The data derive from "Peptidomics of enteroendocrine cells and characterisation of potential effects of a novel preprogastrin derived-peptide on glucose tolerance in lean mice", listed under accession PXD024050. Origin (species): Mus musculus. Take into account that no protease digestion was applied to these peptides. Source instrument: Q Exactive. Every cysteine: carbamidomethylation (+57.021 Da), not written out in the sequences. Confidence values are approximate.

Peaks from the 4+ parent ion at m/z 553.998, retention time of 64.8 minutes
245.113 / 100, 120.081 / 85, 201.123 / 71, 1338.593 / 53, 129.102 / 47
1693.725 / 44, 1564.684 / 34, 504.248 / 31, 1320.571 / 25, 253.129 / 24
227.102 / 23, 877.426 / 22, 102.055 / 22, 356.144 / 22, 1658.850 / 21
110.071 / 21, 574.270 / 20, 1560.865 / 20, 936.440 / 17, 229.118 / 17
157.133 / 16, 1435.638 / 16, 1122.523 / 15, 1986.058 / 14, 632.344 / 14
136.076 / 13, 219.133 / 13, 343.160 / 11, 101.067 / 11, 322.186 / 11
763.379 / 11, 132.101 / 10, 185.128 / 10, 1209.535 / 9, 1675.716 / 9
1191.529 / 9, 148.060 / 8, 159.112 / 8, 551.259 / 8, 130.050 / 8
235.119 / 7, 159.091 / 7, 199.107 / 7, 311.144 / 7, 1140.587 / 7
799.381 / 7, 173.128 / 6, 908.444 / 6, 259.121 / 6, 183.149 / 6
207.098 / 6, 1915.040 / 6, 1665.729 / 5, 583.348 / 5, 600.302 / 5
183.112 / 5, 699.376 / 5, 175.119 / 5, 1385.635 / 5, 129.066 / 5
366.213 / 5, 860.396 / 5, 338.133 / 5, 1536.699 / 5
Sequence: ALHHDPQHWSEPEEFQPE
ID confidence: confident
Modified residues: none; Formula: C99H133N27O32; Calculated monoisotopic mass: 2211.9610 Da; Cleavages seen: 12 of 17; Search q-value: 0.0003; Protein match: Cytochrome P450 3A11 (Cyp3a11, Q64459); Residues: 401-418; Neutral mass: 2211.963 Da
Peaks accounted for:
245.113 y2+
120.081 immonium F
1338.593 b11+
1693.725 b14+
1564.684 b13+
1320.571 b11-H2O+
227.102 y2-H2O+
102.055 immonium E
356.144 y3-NH3+
110.071 immonium H
574.270 b5+
936.440 b8+
157.133 a2+
1435.638 b12+
1122.523 b9+
322.186 b3+
185.128 b2+
1675.716 b14-H2O+
1191.529 b10-H2O+
148.060 y1+
130.050 y1-H2O+
159.091 immonium W
799.381 b7+
908.444 a8+
1665.729 a14+
1536.699 a13+